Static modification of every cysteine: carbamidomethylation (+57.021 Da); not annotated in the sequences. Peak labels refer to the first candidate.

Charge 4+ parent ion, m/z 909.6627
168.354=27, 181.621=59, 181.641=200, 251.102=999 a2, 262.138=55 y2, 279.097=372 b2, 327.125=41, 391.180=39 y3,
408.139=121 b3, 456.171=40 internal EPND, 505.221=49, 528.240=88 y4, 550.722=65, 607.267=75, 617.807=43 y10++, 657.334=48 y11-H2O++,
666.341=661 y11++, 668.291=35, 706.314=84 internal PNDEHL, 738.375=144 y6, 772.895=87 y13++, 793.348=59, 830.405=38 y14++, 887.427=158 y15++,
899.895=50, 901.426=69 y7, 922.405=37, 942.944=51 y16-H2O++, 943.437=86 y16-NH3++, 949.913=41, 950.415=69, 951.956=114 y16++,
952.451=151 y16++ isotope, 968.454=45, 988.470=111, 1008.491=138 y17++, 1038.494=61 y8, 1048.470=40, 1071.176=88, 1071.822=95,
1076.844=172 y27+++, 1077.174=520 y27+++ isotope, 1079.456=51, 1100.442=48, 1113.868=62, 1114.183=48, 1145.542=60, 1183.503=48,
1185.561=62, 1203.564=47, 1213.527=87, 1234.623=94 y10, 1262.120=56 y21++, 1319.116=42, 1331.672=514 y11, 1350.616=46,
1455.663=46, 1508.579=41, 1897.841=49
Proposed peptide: DYEPNDEHLSFCIIENDNVPPVHYPIHEDK
Confidence in the match: 99%
PTMs: only the fixed ones
Chemical formula: C161H231N41O54S
Cleavages seen: 16 of 29
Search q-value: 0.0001
Organism: Saccharomyces cerevisiae
Precursor neutral mass: 3634.622 Da

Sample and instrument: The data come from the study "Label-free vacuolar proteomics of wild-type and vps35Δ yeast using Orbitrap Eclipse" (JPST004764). The sample is from Saccharomyces cerevisiae. The peptides result from digestion with trypsin. Note that the data were acquired on Orbitrap Eclipse with HCD fragmentation.